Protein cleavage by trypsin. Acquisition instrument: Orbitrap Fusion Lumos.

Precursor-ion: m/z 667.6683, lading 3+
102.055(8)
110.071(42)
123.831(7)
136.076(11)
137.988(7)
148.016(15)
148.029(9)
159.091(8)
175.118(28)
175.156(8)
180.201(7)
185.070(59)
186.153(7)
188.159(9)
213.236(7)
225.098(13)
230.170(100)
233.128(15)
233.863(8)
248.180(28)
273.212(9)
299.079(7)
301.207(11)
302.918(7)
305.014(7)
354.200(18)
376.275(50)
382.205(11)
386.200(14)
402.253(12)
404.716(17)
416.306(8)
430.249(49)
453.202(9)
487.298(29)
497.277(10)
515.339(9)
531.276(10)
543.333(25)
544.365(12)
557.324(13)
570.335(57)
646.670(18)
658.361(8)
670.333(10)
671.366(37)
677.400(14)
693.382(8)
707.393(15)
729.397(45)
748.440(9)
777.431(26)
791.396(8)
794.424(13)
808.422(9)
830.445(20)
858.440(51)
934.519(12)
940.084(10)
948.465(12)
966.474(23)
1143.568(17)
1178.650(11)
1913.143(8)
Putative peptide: (tmt)-AEIEGEIGDSHM(ox)GLAAR - 0.99
Mods: a TMT 6/10/11-plex tag on the N-terminus and oxidation on M12
Formula: C80[13C]4H138N23[15N]O30S
Share of listed intensity explained: 51%
Cleavages seen: 9 of 16
Peak labels:
mz,ion
230.170,cleaved tag
570.335,y6-CH4SO
858.440,b6
430.249,b2
729.397,b5
110.071,imm. H
487.298,y5
175.118,y1
543.333,b3
966.474,y10-CH4SO
830.445,a6
354.200,y7-CH4SO++
1143.568,b9
707.393,y7-CH4SO
386.200,y7++
794.424,y8-CH4SO
402.253,a2
301.207,b1
273.212,a1
515.339,a3
102.055,imm. E